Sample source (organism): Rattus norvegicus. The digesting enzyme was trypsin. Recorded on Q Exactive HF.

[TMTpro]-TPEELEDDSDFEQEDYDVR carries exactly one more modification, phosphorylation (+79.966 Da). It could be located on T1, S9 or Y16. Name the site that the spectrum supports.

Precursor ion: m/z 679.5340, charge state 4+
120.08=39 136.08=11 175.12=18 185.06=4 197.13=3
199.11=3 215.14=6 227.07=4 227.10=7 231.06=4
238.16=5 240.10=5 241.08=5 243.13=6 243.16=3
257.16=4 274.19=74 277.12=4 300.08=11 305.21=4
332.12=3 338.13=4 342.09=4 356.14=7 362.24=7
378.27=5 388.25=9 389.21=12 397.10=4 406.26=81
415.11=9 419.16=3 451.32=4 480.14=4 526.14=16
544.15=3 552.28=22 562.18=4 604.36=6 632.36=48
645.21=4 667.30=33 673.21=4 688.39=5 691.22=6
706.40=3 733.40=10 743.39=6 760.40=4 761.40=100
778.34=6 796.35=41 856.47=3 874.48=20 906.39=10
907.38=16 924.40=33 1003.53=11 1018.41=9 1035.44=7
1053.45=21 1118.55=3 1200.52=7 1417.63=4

The fragment evidence, y5 at 667.30, y6 at 796.35 and y7 at 924.40, agrees with S9 but not with Y16. Evidence: b1 at 406.26, b3 at 632.36 and b4 at 761.40. Fits S9. Does not fit T1. The position is S9, as in [TMTpro]-TPEELEDDS[Phospho]DFEQEDYDVR.

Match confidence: high, 99%
Interpreted peaks: 120.08 (immonium F) | 136.08 (immonium Y) | 175.12 (y1) | 199.11 (internal-PE-CO) | 215.14 (internal-EL-CO) | 227.10 (internal-PE) | 231.06 (internal-DD) | 243.13 (internal-EL) | 257.16 (y2-NH3) | 274.19 (y2) | 277.12 (internal-FE) | 305.21 (whole tag) | 338.13 (internal-PEE-H2O) | 356.14 (internal-PEE) | 378.27 (a1) | 389.21 (y3) | 406.26 (b1) | 552.28 (y4) | 604.36 (a3) | 632.36 (b3) | 667.30 (y5) | 733.40 (a4) | 743.39 (b4-H2O) | 761.40 (b4) | 778.34 (y6-H2O) | 796.35 (y6) | 856.47 (b5-H2O) | 874.48 (b5) | 906.39 (y7-H2O) | 907.38 (y7-NH3) | 924.40 (y7) | 1003.53 (b6) | 1035.44 (y8-H2O) | 1053.45 (y8) | 1118.55 (b7) | 1200.52 (y9) | 1417.63 (b10-H3PO4)